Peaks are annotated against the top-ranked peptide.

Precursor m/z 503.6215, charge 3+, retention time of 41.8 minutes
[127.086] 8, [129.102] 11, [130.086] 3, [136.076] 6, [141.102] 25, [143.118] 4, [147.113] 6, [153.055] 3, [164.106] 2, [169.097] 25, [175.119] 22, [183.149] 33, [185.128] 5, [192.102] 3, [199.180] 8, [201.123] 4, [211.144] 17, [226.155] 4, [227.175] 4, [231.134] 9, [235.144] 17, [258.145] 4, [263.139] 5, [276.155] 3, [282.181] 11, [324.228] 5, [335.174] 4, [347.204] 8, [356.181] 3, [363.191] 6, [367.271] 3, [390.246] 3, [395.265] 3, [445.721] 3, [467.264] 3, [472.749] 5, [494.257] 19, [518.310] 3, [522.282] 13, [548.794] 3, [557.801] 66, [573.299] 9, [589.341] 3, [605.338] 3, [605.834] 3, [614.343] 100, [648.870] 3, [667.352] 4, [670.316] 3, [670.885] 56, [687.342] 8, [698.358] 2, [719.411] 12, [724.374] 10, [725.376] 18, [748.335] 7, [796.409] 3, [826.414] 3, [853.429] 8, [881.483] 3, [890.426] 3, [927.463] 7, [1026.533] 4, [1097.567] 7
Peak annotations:
175.119,y1
347.204,y3
573.299,y5
687.342,y6
472.749,y8^2
522.282,y9^2
557.801,y10^2
614.343,y11^2
670.885,y12^2
719.411,y13^2
169.097,b2
282.181,b3
395.265,b4
670.316,y6-NH3
826.414,y7-NH3
927.463,y8-NH3
1026.533,y9-NH3
1097.567,y10-NH3
548.794,y10-H2O^2
605.338,y11-H2O^2
605.834,y11-NH3^2
141.102,a2
367.271,a4
183.149,int. PI-CO
185.128,int. IA
199.180,int. II-CO
201.123,int. VT
211.144,int. PI
227.175,int. II
324.228,int. PII
Best match: APIIAVTRNPQ(deam)TAR
ID confidence: 0.98
Elemental formula: C65H113N21O20
Share of listed intensity explained: 71%
Bonds covered: 10 of 13
Source protein: Pyruvate kinase PKM (PKM, P14618)
Organism: Homo sapiens

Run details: Biological source: Homo sapiens. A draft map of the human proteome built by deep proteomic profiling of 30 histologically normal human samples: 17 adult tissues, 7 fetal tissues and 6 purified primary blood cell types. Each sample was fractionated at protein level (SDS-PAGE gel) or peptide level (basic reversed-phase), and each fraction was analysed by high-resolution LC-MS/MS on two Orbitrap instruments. Sample details: clinical group: histologically normal; time: adult; material: gallbladder; extract: basic reversed-phase peptide fractionation; method: basic reversed-phase fractionation, LTQ Orbitrap Elite; fraction: 09. Digest: trypsin. Fragmentation | HCD.